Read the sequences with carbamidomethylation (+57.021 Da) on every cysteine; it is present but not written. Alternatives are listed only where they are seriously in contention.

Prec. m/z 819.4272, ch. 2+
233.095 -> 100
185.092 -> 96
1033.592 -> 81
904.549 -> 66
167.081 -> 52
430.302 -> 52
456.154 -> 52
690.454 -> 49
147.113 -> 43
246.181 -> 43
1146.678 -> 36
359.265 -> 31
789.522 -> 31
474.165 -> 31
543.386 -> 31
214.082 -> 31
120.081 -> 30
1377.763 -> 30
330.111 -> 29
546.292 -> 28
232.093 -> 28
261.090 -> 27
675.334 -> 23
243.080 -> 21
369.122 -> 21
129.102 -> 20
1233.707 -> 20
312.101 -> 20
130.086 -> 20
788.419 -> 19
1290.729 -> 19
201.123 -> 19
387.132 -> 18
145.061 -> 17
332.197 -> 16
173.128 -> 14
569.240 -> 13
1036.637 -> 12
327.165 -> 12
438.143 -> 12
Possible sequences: {"EMSGSLEDVFLAIVK": "99%"}
Calculated mass: 1636.8382 Da
Backbone bonds with an ion: 13 of 14
Species: Dicentrarchus labrax
Precursor neutral mass: 1636.840 Da
Order not fixed by the main ion series: E1-M2
Fragment ions:
120.08	immonium F
129.10	y1-H2O
130.09	y1-NH3
145.06	int SG
147.11	y1
173.13	int SL-CO
201.12	int SL
214.08	int SGS-H2O
232.09	int SGS
233.10	a2
243.08	b2-H2O
246.18	y2
261.09	b2
330.11	b3-H2O
332.20	int FLA
359.27	y3
387.13	b4-H2O
430.30	y4
474.17	b5-H2O
543.39	y5
690.45	y6
789.52	y7
904.55	y8
1033.59	y9
1146.68	y10
1233.71	y11
1290.73	y12
1377.76	y13

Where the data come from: The sample was taken from Dicentrarchus labrax. Sample conditions: material: liver; time: 85 days of feeding. Digested with trypsin. Which instrument? Q Exactive.